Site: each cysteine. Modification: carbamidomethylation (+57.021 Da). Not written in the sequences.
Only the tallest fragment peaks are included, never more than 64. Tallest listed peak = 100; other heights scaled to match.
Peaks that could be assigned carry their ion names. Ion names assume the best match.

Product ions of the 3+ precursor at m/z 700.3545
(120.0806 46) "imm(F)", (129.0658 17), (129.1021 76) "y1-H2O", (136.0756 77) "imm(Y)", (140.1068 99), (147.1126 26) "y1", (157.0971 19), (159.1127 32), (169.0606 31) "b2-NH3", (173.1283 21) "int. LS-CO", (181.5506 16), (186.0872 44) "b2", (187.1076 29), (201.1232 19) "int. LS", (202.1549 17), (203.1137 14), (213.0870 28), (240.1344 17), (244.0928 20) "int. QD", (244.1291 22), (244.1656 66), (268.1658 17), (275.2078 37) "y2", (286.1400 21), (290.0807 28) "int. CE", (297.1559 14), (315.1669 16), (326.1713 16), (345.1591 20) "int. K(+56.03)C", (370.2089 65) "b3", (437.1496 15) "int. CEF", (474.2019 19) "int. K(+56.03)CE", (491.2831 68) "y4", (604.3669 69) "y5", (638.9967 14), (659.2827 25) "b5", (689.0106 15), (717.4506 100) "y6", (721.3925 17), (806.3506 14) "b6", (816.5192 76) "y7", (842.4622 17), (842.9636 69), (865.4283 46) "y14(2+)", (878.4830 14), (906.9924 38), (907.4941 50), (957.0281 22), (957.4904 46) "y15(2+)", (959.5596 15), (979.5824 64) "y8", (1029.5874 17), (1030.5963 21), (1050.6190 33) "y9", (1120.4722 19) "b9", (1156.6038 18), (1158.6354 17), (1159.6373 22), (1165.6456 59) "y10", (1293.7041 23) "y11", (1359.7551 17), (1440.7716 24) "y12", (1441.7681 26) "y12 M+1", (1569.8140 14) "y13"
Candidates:
1. GQK(+56.03)CEFQDAYVLLSEKK (fairly confident)
Molecular formula: C93H147N23O30S | Precursor error: +0.6 ppm | Matched intensity: 60% | Cleavages seen: 14 of 16 | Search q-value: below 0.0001 | Organism: Homo sapiens | Observed mass: 2098.042 Da

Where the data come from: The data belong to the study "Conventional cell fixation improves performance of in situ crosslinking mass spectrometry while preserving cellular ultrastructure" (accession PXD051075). Species in the dataset: Escherichia coli and Homo sapiens. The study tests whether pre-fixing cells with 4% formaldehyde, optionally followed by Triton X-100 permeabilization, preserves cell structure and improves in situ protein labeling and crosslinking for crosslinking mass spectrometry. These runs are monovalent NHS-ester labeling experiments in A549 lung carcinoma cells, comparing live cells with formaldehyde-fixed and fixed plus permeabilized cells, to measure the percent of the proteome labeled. Conditions of this sample: strain: A549; material: cells; treatment: no fixation; dose: 1 mM labeling reagent; time: 30 min labeling; medium: Ham's F-12K with 10% FBS. Proteins were subjected to digestion with trypsin. Acquired on Orbitrap Eclipse with HCD.